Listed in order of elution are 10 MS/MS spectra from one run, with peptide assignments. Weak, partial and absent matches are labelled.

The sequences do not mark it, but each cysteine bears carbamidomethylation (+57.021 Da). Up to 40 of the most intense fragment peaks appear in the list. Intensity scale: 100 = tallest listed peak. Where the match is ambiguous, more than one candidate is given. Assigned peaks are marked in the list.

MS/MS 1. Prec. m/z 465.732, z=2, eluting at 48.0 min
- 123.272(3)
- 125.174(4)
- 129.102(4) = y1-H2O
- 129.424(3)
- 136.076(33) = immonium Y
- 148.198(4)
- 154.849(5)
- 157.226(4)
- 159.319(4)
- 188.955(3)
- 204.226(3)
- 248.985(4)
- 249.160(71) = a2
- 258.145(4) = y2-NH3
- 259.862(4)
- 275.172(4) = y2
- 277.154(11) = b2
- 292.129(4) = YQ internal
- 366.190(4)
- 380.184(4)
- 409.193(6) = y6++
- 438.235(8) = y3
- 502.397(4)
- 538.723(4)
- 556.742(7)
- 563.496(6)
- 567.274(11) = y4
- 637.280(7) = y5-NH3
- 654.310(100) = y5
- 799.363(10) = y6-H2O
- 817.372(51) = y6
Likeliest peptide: LYSEYQK, almost certain
Mods: none
Molecular formula: C43H63N9O14
Backbone bonds with an ion: 5 of 6
Residues whose order the peaks leave open: Q6-K7

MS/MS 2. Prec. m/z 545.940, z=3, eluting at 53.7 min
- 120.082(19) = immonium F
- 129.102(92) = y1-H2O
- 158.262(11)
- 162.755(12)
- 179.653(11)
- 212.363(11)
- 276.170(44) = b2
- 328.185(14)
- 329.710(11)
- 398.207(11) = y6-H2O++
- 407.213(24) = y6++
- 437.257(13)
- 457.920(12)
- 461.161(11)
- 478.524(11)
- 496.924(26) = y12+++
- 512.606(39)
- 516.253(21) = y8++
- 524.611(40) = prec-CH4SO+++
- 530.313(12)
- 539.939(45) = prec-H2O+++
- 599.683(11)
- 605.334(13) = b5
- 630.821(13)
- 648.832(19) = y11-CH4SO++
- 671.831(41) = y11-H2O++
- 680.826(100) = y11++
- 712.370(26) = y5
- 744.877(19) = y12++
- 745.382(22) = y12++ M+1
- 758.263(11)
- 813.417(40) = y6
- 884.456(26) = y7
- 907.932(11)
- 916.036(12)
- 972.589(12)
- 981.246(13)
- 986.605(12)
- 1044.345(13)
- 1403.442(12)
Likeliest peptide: FKESLM[Oxidation]ATEK[Succinyl]HAK, more likely than not; or FKESLM[Oxidation]ATEKHAK[Succinyl], less likely
The site of the modification is ambiguous.

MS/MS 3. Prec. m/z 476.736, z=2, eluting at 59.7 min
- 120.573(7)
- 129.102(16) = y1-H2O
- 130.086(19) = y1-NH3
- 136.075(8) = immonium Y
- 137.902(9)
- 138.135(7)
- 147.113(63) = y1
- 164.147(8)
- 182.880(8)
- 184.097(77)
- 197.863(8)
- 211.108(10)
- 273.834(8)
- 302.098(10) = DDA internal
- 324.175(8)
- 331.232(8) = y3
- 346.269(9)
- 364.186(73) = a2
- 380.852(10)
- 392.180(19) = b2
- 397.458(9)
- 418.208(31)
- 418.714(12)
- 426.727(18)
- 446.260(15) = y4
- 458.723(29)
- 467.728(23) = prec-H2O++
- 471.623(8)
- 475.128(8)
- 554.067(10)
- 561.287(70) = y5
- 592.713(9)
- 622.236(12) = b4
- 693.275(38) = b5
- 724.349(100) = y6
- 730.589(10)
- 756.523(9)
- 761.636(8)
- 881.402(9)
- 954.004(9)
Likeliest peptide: K[Succinyl]YDDAIK, almost certain
Mods: succinylation on K1
Molecular formula: C42H65N9O16
Backbone bonds with an ion: 6 of 6
Residues whose order the peaks leave open: none

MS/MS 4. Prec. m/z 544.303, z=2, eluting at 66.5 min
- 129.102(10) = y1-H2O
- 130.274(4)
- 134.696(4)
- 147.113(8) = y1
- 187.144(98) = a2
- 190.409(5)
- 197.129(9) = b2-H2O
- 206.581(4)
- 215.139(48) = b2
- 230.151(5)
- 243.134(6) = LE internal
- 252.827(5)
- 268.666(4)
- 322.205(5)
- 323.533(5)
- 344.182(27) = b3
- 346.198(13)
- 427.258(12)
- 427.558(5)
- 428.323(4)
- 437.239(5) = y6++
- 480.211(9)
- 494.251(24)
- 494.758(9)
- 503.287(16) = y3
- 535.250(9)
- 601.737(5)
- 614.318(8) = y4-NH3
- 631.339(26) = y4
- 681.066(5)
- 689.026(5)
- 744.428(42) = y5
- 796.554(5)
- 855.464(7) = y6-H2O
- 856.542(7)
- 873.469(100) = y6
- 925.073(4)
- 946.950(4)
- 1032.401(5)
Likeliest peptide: TLEIQK[Succinyl]QK, almost certain
Mods: succinylation on K6
Molecular formula: C47H82N12O17
Backbone bonds with an ion: 5 of 7
Residues whose order the peaks leave open: T1-L2, K6-Q7

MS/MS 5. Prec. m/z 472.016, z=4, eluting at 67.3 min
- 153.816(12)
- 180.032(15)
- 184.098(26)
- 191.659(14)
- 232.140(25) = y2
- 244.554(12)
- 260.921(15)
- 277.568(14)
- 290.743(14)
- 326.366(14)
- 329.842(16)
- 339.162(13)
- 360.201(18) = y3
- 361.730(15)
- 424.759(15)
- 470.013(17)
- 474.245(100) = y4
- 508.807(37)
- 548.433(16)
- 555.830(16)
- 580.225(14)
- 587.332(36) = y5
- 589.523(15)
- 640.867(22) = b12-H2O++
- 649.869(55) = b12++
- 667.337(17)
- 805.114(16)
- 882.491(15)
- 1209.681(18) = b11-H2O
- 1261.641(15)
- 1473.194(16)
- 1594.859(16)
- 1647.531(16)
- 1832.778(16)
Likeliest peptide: APHQVGKPIAK[Succinyl]AINQGR, more likely than not; or APHQVGK[Succinyl]PIAKAINQGR, less likely
The site of the modification is ambiguous.

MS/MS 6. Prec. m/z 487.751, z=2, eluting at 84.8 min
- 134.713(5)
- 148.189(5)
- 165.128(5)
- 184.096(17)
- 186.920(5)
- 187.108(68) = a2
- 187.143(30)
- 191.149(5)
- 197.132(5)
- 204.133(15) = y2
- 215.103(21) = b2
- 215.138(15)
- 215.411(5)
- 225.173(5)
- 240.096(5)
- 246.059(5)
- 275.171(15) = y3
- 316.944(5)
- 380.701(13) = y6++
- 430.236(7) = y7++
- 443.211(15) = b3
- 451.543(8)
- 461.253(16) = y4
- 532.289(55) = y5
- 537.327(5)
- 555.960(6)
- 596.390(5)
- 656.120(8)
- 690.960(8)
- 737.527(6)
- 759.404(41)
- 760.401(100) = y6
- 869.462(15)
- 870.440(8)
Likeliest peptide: DVK[Succinyl]AWAGK, almost certain
Mods: succinylation on K3
Molecular formula: C44H67N11O14
Backbone bonds with an ion: 6 of 7
Residues whose order the peaks leave open: G7-K8

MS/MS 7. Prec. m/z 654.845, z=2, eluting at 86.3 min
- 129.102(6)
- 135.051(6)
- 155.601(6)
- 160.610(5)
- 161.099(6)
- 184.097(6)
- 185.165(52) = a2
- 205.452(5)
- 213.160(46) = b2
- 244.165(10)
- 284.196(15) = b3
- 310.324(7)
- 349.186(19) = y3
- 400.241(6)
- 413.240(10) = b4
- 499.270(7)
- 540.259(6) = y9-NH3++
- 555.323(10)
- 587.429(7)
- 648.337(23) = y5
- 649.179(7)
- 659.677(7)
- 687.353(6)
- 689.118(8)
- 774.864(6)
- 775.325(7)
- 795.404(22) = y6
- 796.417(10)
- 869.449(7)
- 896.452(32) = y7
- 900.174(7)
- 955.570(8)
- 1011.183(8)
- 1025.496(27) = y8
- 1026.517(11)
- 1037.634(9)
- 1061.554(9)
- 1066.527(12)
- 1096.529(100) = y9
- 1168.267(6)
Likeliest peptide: VIAETFAK[Succinyl]SSR, almost certain
Mods: succinylation on K8
Molecular formula: C57H93N15O20
Backbone bonds with an ion: 6 of 10
Residues whose order the peaks leave open: V1-I2, A7-K8, S9-R11

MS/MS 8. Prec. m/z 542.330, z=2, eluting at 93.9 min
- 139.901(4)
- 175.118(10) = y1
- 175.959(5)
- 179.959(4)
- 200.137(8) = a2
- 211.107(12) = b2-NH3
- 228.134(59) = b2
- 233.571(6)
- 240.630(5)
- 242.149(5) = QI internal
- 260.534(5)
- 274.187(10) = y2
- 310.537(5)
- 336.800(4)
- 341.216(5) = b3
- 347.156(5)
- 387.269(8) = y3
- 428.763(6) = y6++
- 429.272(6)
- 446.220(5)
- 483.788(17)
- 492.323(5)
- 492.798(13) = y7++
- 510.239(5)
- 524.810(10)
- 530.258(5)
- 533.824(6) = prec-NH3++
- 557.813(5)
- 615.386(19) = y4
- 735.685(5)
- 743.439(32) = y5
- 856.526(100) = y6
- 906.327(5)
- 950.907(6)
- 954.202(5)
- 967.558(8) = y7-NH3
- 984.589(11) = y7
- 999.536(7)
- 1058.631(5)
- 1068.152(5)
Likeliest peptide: VQIQK[Succinyl]LVR, almost certain
Mods: succinylation on K5
Molecular formula: C48H86N14O14
Backbone bonds with an ion: 7 of 7
Residues whose order the peaks leave open: none

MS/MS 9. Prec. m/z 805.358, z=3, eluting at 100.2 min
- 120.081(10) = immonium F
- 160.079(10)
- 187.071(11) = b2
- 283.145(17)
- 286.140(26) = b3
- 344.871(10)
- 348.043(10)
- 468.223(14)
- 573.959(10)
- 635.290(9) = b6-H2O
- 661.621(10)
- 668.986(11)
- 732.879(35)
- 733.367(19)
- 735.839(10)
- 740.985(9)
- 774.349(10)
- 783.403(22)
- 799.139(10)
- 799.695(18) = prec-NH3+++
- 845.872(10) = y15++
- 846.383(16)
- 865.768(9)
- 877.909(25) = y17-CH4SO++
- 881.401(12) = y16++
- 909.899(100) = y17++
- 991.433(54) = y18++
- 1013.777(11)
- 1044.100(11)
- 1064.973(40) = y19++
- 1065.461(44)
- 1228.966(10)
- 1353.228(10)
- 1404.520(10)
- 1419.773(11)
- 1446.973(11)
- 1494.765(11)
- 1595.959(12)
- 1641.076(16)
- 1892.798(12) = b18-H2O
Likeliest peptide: EGVFYGACSELCGTGHANM[Oxidation]PIK, highly likely
Mods: oxidation on M19
Molecular formula: C102H156N28O34S3
Backbone bonds with an ion: 6 of 21
Residues whose order the peaks leave open: E1-G2, C8-K22

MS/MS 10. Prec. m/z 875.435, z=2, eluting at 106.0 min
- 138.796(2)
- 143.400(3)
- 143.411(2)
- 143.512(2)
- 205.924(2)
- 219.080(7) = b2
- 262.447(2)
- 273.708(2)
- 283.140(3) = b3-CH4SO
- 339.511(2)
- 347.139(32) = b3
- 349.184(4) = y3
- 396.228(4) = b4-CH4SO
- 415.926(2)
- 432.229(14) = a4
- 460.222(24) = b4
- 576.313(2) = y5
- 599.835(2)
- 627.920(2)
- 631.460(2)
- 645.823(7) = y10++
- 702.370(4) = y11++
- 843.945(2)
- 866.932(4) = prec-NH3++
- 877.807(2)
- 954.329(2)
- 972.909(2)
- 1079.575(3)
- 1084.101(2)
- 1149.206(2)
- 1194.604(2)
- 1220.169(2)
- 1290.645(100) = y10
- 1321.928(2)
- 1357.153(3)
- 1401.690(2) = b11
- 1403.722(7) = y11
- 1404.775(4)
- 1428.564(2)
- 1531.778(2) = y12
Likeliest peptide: M[Oxidation]AQIPNFQK[Succinyl]NLSSR, highly likely
Mods: oxidation on M1 and succinylation on K9
Molecular formula: C74H120N22O25S
Backbone bonds with an ion: 5 of 13
Residues whose order the peaks leave open: M1-A2, P5-K9, N10-L11, S12-R14

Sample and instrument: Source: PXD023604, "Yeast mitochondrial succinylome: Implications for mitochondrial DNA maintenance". Biological source: Saccharomyces cerevisiae. The study maps lysine succinylation of proteins in purified mitochondria of Saccharomyces cerevisiae. Mitoplasts from wild type and an LSC1 deletion strain (succinyl-CoA ligase subunit) were analysed in biological triplicates, with anti-succinyllysine enrichment and a protein background aliquot. Sample details: material: mitochondria (mitoplasts); genotype: wild type; extract: anti-succinyllysine enrichment. Proteins were cut into peptides with trypsin. The mass spectrometer used was LTQ Orbitrap Elite, with HCD as the fragmentation method.